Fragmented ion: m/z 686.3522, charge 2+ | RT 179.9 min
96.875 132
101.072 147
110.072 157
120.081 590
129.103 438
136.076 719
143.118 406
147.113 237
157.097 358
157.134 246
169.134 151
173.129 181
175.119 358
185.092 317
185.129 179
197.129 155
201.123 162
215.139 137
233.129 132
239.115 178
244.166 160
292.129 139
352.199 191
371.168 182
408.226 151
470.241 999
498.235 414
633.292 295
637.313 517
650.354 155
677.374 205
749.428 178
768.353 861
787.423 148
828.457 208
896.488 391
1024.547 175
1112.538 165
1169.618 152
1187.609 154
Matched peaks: 147.113 -> y(1) | 408.226 -> y(3) | 650.354 -> y(5) | 749.428 -> y(6) | 896.488 -> y(7) | 1024.547 -> y(8) | 1187.609 -> y(9) | 185.092 -> b(2) | 129.103 -> y(1)-H2O | 157.097 -> a(2) | 101.072 -> Imm-Q | 120.081 -> Imm-F | 136.076 -> Imm-Y
Top hit: SPYQFVELNFK
Estimated probability: 99%
Not ruled out: none in contention
Elemental formula: C66H94N14O18
Precursor mass error: +2.0 ppm
Specificity: one end was not made by the enzyme

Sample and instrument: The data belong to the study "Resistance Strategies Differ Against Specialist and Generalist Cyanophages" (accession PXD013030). Experimental condition: organism: Synechococcus; treatment: cyanophage infection. Digestion enzyme: trypsin. Fragmentation by HCD; spectra measured on Q Exactive.